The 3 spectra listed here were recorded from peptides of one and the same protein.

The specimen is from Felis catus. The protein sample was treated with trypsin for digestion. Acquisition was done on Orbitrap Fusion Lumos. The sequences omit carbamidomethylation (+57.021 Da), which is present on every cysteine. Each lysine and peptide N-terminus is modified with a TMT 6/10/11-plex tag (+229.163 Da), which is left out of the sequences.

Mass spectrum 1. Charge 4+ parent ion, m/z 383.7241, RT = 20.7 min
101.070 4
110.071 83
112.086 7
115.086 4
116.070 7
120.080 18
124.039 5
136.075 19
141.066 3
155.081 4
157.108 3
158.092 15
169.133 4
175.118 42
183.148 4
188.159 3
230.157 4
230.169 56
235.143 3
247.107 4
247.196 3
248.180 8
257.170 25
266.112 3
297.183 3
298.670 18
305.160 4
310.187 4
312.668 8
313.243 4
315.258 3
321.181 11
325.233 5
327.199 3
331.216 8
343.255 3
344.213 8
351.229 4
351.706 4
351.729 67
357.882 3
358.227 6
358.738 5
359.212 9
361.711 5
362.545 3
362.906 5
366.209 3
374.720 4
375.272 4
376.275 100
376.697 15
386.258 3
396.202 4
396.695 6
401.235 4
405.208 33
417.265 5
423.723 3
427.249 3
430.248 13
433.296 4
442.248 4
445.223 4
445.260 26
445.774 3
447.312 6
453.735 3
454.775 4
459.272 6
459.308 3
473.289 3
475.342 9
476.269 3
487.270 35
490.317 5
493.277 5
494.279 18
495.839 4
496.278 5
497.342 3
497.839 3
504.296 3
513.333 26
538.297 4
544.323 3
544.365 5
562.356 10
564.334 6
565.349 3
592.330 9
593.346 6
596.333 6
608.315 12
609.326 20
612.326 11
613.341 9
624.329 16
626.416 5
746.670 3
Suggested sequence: EAGHQGPLHK
Confidence in the match: secure
Lower-ranked matches: none
Explained peaks:
y1 376.275
y2 513.333
y2^2+ 257.170
y3 626.416
y6^2+ 454.775
b1 359.212
b2 430.248
b3 487.270
b4 624.329
b4^2+ 312.668
b5^2+ 376.697
b6^2+ 405.208
b7^2+ 453.735
b6-H2O^2+ 396.202
b6-NH3^2+ 396.695
b7-NH3^2+ 445.223
a1 331.216
a3 459.272
a4 596.333
Q immonium 101.070
H immonium 110.071
tag ion 230.169

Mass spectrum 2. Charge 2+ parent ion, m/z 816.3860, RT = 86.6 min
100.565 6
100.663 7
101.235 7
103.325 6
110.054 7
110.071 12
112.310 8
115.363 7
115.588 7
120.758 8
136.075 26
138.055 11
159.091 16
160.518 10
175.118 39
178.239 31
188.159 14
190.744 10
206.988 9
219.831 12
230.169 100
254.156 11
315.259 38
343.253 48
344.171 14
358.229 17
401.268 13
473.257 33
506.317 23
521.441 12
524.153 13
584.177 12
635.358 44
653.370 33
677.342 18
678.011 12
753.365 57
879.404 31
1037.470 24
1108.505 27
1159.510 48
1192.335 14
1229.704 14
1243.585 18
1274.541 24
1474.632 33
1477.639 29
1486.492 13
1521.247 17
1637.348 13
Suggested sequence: QDGFSDTGAYWR
Confidence in the match: secure
Lower-ranked matches: none
Explained peaks:
y1 175.118
y6 753.365
y10 1159.510
y11 1274.541
b1 358.229
b2 473.257
b4 677.342
b6 879.404
b8 1037.470
b9 1108.505
y2-NH3 344.171
Y immonium 136.075
W immonium 159.091
tag ion 230.169

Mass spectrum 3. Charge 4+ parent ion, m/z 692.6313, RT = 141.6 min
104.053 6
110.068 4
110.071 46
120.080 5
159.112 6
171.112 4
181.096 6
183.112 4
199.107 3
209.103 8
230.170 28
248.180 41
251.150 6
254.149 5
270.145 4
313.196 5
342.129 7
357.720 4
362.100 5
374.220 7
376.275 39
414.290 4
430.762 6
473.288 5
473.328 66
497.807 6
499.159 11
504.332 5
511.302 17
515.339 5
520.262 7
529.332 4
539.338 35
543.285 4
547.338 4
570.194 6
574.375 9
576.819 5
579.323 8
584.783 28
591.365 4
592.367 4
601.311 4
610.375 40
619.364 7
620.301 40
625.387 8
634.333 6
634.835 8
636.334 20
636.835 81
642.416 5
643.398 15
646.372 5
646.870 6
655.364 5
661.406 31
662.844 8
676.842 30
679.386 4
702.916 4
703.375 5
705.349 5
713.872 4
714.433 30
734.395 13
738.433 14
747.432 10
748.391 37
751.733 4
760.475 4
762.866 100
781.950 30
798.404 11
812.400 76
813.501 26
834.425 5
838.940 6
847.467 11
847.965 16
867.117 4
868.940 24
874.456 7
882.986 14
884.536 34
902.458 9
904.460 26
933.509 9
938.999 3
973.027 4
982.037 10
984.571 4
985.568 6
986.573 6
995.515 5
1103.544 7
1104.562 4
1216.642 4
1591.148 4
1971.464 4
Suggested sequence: EGANPGFHEAIGDVLALSVSTPK
Confidence in the match: secure
Lower-ranked matches: none
Explained peaks:
y1 376.275
y2 473.328
y3 574.375
y4 661.406
y5 760.475
b4 601.311
b7 902.458
b8^2+ 520.262
b9^2+ 584.783
b10^2+ 620.301
b11^2+ 676.842
b12^2+ 705.349
b13^2+ 762.866
b14^2+ 812.400
b15^2+ 868.940
b16^2+ 904.460
y4-H2O 643.398
b18-H2O^2+ 995.515
a7 874.456
int IG 171.112
int TP-H2O 181.096
int TP 199.107
H immonium 110.071
F immonium 120.080
tag ion 230.170

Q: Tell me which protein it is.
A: Angiotensin-converting enzyme (ACE, A0ABI7Z7Y4).

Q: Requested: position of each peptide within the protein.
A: QDGFSDTGAYWR (227-238), EAGHQGPLHK (557-566), EGANPGFHEAIGDVLALSVSTPK (1018-1040).

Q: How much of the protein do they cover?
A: That is 45 of 1316 residues, so 3%.